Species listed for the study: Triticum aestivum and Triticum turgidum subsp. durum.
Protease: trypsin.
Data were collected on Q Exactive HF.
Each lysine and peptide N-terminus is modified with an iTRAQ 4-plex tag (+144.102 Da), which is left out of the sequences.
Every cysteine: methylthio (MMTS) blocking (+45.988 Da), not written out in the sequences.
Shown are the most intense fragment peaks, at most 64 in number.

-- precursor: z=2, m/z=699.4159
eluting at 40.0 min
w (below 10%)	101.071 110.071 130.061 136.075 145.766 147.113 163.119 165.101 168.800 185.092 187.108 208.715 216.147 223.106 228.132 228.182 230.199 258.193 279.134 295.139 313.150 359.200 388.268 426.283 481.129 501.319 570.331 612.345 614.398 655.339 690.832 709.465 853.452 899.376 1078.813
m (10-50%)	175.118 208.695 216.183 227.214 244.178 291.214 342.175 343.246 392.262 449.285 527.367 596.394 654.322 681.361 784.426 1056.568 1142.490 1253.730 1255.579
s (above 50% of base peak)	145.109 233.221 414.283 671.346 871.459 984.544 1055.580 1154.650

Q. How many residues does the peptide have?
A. 12 residues.

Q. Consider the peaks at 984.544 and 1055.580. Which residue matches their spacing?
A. The match is alanine (A): gap 71.036, residue mass 71.037.

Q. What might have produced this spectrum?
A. VVAISLPSQPSR - firm

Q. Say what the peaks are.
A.
175.118,y1
359.200,y3
671.346,y6
784.426,y7
871.459,y8
984.544,y9
1055.580,y10
1154.650,y11
244.178,b1
343.246,b2
414.283,b3
527.367,b4
614.398,b5
342.175,y3-NH3
654.322,y6-NH3
853.452,y8-H2O
596.394,b5-H2O
709.465,b6-H2O
216.183,a1
185.092,int PS
295.139,int PSQ-H2O
313.150,int PSQ
101.071,imm. Q
145.109,intact tag

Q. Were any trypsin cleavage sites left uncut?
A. The peptide contains none.

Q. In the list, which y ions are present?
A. y1, y3, y6, y7, y8, y9, y10 and y11.